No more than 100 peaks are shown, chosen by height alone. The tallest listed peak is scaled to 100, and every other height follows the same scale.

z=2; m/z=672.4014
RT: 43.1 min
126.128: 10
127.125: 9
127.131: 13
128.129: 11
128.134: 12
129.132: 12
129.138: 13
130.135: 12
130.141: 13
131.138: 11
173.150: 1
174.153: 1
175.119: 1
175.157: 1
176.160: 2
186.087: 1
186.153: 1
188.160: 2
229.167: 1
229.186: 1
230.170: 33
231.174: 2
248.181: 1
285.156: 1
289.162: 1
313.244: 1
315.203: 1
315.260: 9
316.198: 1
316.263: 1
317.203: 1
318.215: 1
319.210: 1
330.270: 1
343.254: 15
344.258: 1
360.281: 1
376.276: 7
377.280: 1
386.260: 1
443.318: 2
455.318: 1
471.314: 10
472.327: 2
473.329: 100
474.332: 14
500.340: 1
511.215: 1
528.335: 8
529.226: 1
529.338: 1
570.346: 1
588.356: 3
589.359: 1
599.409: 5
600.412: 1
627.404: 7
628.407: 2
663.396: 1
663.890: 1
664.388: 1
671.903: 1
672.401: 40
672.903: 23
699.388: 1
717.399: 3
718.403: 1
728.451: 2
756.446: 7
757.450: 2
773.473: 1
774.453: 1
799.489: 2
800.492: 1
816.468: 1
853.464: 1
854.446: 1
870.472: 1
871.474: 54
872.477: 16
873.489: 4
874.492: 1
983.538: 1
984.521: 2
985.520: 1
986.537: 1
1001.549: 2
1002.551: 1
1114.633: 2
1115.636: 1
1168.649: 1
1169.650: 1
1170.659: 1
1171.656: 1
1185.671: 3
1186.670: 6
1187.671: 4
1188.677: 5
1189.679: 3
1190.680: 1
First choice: [TMT6plex]-LQGVEDPK[TMT6plex]
Posterior probability: 99%
Other possibilities: none
PTMs: a TMT 6/10/11-plex tag on the N-terminus and a TMT 6/10/11-plex tag on K8 | Formula: C54[13C]8H104N12[15N]2O18 | Monoisotopic mass: 1342.7862 Da | Mass error: +1.5 ppm | Intensity explained: 89% | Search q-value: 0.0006 | Protein match: Dynein light intermediate chain (Dlic, Q9VZ20) | Residues: 69-76 | Taxon: Drosophila melanogaster
Peak labels:
  376.276 y1
  473.329 y2
  588.356 y3
  717.399 y4
  816.468 y5
  1001.549 y7
  343.254 b1
  471.314 b2
  528.335 b3
  627.404 b4
  756.446 b5
  871.474 b6
  455.318 y2-H2O
  570.346 y3-H2O
  699.388 y4-H2O
  983.538 y7-H2O
  984.521 y7-NH3
  853.464 b6-H2O
  854.446 b6-NH3
  315.260 a1
  443.318 a2
  500.340 a3
  599.409 a4
  728.451 a5
  663.396 precursor-H2O++
  663.890 precursor-NH3++
  672.401 precursor++
  186.087 QG internal
  285.156 QGV internal
  230.170 tag ion
  126.128 tag reporter
  127.125 tag reporter
  127.131 tag reporter
  128.129 tag reporter
  128.134 tag reporter
  129.132 tag reporter
  129.138 tag reporter
  130.135 tag reporter
  130.141 tag reporter
  131.138 tag reporter
  231.174 tag ion M+1
  316.263 a1 M+1
  344.258 b1 M+1
  377.280 y1 M+1
  474.332 y2 M+1
  529.338 b3 M+1
  589.359 y3 M+1
  600.412 a4 M+1
  628.407 b4 M+1
  664.388 precursor-NH3++ M+1
  672.903 precursor++ M+1
  718.403 y4 M+1
  757.450 b5 M+1
  872.477 b6 M+1
  985.520 y7-NH3 M+1
  1002.551 y7 M+1

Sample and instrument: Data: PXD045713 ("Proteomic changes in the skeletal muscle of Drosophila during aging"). The sample was sourced from Drosophila melanogaster. Experimental condition: run type: fraction series; strain: w1118; material: thorax (skeletal muscle), male; mixed conditions: age 1 week and 8 weeks; fraction: 14. Proteolysis was carried out with trypsin. Mass spectrometer: Orbitrap Fusion. Fragmentation method: HCD.